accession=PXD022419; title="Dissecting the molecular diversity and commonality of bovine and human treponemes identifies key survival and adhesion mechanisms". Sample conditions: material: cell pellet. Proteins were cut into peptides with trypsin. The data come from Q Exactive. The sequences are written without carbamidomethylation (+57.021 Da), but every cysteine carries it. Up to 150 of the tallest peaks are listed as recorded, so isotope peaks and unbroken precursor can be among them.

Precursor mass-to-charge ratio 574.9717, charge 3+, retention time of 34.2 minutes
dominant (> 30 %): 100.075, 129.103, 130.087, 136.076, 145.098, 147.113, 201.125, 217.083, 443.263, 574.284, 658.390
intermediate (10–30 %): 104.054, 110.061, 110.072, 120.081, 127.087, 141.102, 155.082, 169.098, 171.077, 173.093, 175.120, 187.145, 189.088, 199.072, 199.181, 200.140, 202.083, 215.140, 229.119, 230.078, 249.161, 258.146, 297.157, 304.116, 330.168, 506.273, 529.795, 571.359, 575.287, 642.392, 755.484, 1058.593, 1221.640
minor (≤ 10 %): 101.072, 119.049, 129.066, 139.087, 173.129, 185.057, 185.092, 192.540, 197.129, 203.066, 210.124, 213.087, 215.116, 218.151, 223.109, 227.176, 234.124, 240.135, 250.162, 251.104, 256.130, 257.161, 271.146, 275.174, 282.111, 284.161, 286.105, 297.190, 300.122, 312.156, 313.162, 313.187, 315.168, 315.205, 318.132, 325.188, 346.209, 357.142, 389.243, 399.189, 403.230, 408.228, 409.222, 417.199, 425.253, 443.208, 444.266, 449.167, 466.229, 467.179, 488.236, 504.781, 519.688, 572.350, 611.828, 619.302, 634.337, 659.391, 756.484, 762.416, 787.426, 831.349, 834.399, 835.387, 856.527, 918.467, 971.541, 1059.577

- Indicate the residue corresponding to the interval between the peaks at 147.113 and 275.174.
  The two peaks differ by 128.061; this matches glutamine (Q), residue mass 128.059.

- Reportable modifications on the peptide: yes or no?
  No, none to report.

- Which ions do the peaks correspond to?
  147.113 y1, 275.174 y2, 346.209 y3, 443.263 y4, 571.359 y5, 642.392 y6, 755.484 y7, 856.527 y8, 971.541 y9, 1058.593 y10, 529.795 y10++, 1221.640 y11, 173.093 b2, 129.103 y1-H2O, 130.087 y1-NH3, 257.161 y2-H2O, 258.146 y2-NH3, 425.253 y4-H2O, 313.187 y6-NH3++, 155.082 b2-H2O, 256.130 b3-H2O, 145.098 a2, 286.105 int SDT-H2O, 297.157 int PAQ, 300.122 int TTD-H2O, 304.116 int SDT, 312.156 int TDI-H2O, 318.132 int TTD, 330.168 int TDI, 417.199 int SDTL, 467.179 int YSDT, 101.072 imm Q, 136.076 imm Y, 313.162 int TDI-H2O iso1, 444.266 y4 iso1, 756.484 y7 iso1

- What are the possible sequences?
  ATTDIYSDTLAKPAQK 0.99

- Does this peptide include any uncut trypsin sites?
  None present.

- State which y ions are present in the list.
  y1, y2, y3, y4, y5, y6, y7, y8, y9, y10 and y11.

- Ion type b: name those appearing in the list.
  b2.